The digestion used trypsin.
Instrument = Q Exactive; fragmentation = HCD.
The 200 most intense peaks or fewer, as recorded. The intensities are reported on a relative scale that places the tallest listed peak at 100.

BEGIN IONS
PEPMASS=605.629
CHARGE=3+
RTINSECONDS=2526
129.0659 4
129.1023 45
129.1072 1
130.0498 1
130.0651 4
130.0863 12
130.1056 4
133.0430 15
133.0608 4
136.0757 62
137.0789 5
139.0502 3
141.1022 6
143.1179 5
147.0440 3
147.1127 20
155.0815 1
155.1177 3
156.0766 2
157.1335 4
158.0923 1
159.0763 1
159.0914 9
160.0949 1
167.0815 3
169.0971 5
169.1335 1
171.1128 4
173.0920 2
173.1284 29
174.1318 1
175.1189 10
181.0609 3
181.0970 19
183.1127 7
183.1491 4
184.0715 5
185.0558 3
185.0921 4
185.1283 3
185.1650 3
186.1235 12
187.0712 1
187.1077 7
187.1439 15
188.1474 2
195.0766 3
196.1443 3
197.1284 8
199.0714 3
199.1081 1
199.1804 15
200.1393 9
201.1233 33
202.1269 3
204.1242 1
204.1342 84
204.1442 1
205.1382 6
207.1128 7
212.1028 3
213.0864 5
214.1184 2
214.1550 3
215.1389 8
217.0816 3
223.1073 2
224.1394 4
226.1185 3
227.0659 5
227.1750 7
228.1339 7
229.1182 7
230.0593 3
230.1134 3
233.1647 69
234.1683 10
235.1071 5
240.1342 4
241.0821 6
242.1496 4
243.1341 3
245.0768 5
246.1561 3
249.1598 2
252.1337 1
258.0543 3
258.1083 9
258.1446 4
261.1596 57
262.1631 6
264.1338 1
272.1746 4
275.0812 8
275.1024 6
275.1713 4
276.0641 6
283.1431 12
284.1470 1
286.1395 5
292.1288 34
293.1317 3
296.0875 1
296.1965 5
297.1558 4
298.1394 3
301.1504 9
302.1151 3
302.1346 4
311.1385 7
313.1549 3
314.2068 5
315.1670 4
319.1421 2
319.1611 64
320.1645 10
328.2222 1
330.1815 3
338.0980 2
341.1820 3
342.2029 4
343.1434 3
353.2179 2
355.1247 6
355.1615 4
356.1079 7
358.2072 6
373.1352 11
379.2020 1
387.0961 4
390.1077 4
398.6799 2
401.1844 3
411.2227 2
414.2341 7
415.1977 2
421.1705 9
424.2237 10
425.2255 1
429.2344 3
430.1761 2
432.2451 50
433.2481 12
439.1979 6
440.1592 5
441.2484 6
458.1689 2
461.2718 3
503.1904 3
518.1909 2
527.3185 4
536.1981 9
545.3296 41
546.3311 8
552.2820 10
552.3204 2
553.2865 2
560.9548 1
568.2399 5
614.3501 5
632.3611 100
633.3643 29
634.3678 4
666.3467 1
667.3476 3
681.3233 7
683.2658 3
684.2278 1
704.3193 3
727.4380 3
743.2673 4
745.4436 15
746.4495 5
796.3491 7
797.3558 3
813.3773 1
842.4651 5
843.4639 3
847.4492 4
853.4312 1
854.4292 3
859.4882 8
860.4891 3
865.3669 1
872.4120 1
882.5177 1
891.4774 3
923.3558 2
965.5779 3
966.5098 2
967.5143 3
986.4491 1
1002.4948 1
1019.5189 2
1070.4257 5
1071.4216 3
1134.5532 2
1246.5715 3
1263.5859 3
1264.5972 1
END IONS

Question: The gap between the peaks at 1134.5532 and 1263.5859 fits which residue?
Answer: The two peaks differ by 129.0327; this matches glutamate (E), residue mass 129.0426.

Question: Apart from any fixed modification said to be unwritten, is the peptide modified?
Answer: Yes, it bears carbamidomethylation on C7.

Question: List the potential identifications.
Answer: IFYQEDC(+57.02)NLSLLDGK (0.99)

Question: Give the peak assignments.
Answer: 129.10 y1-H2O, 130.09 y1-NH3, 133.04 imm(C(cam)), 136.08 imm(Y), 137.08 imm(Y) isotope, 147.11 y1, 173.13 int(LS-CO), 174.13 int(LS-CO) isotope, 183.11 int(LS-H2O), 186.12 y2-H2O, 187.11 y2-NH3, 199.18 int(LL-CO), 200.14 int(NL-CO), 201.12 int(LS), 202.13 int(LS) isotope, 204.13 y2, 205.14 y2 isotope, 217.08 int(ED-CO), 227.07 int(ED-H2O), 227.18 int(LL), 228.13 int(NL), 229.12 int(LD), 230.11 int(QE-CO), 233.16 a2, 234.17 a2 isotope, 245.08 int(ED), 258.11 int(QE), 261.16 b2, 262.16 b2 isotope, 264.13 int(YQ-CO), 275.08 int(C(+57.02)N), 276.06 int(DC(+57.02)), 283.14 int(FY-CO), 284.15 int(FY-CO) isotope, 286.14 int(LDG), 292.13 int(YQ), 293.13 int(YQ) isotope, 296.20 int(LSL-H2O), 297.16 int(NLS-H2O), 301.15 y3-H2O, 302.13 y3-NH3, 311.14 int(FY), 314.21 int(LSL), 315.17 int(NLS), 319.16 y3, 320.16 y3 isotope, 342.20 int(LLD), 355.12 int(QED-H2O), 373.14 int(QED), 390.11 int(DC(+57.02)N), 414.23 y4-H2O, 421.17 int(YQE), 424.22 b3, 425.23 b3 isotope, 429.23 int(SLLD), 432.25 y4, 433.25 y4 isotope, 439.20 int(FYQ), 503.19 int(DC(+57.02)NL), 527.32 y5-H2O, 536.20 int(YQED), 545.33 y5, 546.33 y5 isotope, 552.28 b4, 553.29 b4 isotope, 568.24 int(FYQE), 614.35 y6-H2O, 632.36 y6, 633.36 y6 isotope, 634.37 y6 2nd isotope, 681.32 b5, 727.44 y7-H2O, 745.44 y7, 746.45 y7 isotope, 796.35 b6, 797.36 b6 isotope, 842.47 y8-NH3, 843.46 y8-NH3 isotope, 859.49 y8, 860.49 y8 isotope, 1002.49 y9-NH3, 1019.52 y9, 1070.43 b8, 1071.42 b8 isotope, 1134.55 y10, 1246.57 y11-NH3, 1263.59 y11, 1264.60 y11 isotope

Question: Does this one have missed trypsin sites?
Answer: Zero missed sites.

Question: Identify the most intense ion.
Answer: m/z 632.3611 is labelled y6, which refers to the last 6 residues (SLLDGK), charge 1+.

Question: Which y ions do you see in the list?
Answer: y1, y2, y3, y4, y5, y6, y7, y8, y9, y10 and y11.

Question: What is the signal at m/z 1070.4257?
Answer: The peak at m/z 1070.4257 is assigned to b8, which represents the first 8 residues (IFYQEDCN), charge 1+.